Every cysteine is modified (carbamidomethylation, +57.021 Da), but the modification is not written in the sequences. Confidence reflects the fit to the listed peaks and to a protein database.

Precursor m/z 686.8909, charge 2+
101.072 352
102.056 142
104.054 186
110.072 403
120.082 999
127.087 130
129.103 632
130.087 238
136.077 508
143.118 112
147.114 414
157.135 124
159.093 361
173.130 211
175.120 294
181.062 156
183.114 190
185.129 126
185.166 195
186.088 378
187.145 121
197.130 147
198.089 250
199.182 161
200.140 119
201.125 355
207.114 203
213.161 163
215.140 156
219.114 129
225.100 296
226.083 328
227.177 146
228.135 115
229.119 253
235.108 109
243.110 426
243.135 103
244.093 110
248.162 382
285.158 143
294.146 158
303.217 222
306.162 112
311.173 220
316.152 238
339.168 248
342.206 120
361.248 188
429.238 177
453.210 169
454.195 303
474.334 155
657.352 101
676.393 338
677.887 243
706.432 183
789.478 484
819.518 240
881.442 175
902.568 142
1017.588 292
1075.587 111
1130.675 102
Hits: {"QNIDILSDLLTK": "near certain, 99%"}
Modified residues: none | Elemental formula: C60H105N15O21 | Precursor mass error: +4.6 ppm | Matched intensity: 43% | Backbone bonds with an ion: 9 of 11 | Species: Candida albicans
Peak annotations:
101.072 352 a1
102.056 142 ?
104.054 186 ?
110.072 403 ?
120.082 999 ?
127.087 130 ?
129.103 632 y1-18
130.087 238 y1-17
136.077 508 ?
143.118 112 ?
147.114 414 y1
157.135 124 ?
159.093 361 ?
173.130 211 ?
175.120 294 ?
181.062 156 ?
183.114 190 ?
185.129 126 ?
185.166 195 ?
186.088 378 ?
187.145 121 ?
197.130 147 ?
198.089 250 ?
199.182 161 ?
200.140 119 ?
201.125 355 ?
207.114 203 ?
213.161 163 ?
215.140 156 ?
219.114 129 ?
225.100 296 b2-18
226.083 328 b2-17
227.177 146 ?
228.135 115 ?
229.119 253 ?
235.108 109 ?
243.110 426 b2
243.135 103 ?
244.093 110 ?
248.162 382 y2
285.158 143 ?
294.146 158 ?
303.217 222 ?
306.162 112 ?
311.173 220 ?
316.152 238 LSD internal
339.168 248 b3-17
342.206 120 IDI internal
361.248 188 y3
429.238 177 DILS internal
453.210 169 b4-18
454.195 303 b4-17
474.334 155 y4
657.352 101 ?
676.393 338 y6
677.887 243 prec-18^2+
706.432 183 ?
789.478 484 y7
819.518 240 ?
881.442 175 b8-18
902.568 142 y8
1017.588 292 y9
1075.587 111 ?
1130.675 102 y10

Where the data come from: Sample species: Candida albicans. The sample: material: isolated mitochondria; extract: FASP trypsin digest. Peptides were generated by digestion with trypsin. The spectra come from LTQ Orbitrap Elite, and fragmentation was by HCD.